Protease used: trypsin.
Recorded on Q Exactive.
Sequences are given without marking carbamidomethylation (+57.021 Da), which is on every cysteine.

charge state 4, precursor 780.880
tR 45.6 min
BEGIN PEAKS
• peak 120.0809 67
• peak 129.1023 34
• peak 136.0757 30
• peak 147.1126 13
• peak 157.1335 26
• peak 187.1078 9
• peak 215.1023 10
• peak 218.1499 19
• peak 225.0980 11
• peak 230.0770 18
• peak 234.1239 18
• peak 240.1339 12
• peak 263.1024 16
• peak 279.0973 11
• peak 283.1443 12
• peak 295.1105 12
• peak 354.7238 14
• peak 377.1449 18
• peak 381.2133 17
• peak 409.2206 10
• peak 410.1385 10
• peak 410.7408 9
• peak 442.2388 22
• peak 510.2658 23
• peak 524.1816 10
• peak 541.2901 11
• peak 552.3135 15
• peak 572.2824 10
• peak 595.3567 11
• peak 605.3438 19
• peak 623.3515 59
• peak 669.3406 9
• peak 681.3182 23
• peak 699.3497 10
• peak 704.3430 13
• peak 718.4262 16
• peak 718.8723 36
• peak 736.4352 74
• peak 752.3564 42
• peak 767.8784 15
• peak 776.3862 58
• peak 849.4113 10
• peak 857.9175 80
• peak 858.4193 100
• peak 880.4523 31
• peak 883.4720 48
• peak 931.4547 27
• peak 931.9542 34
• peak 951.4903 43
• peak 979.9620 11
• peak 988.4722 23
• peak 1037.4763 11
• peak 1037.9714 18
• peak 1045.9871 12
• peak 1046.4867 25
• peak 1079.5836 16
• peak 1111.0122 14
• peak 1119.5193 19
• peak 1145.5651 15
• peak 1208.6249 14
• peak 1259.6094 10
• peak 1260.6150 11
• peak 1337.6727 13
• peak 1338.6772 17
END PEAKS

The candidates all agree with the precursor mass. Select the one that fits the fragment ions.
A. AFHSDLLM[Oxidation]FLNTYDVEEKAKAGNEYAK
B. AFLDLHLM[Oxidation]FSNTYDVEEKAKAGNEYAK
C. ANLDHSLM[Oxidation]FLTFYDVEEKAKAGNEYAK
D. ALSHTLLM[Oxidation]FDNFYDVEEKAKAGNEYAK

D, sequence ALSHTLLM[Oxidation]FDNFYDVEEKAKAGNEYAK. b and y ions matched in the spectrum: 16 for A, 16 for B, 18 for C and 27 for D.

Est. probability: 0.99
Peak labels:
147.1126 y1
218.1499 y2
381.2133 y3
681.3182 y6
752.3564 y7
880.4523 y8
951.4903 y9
1079.5836 y10
1208.6249 y11
1337.6727 y12
669.3406 y12++
718.8723 y13++
776.3862 y14++
857.9175 y15++
572.2824 y15+++
931.4547 y16++
988.4722 y17++
1045.9871 y18++
1119.5193 y19++
409.2206 b4
510.2658 b5
623.3515 b6
736.4352 b7
883.4720 b8
442.2388 b8++
1145.5651 b10
1259.6094 b11
129.1023 y1-H2O
767.8784 y14-NH3++
849.4113 y15-NH3++
979.9620 y17-NH3++
1037.4763 y18-NH3++
1111.0122 y19-NH3++
605.3438 b6-H2O
718.4262 b7-H2O
157.1335 a2
595.3567 a6
187.1078 int DV-CO
215.1023 int DV
225.0980 int SH
230.0770 int DN
263.1024 int FD
279.0973 int YD
295.1105 int M[Oxidation]F
377.1449 int FDN
410.1385 int M[Oxidation]FD
524.1816 int M[Oxidation]FDN
120.0809 imm F
136.0757 imm Y
858.4193 y15++ isotope
931.9542 y16++ isotope
1037.9714 y18-NH3++ isotope
1046.4867 y18++ isotope
1260.6150 b11 isotope
1338.6772 y12 isotope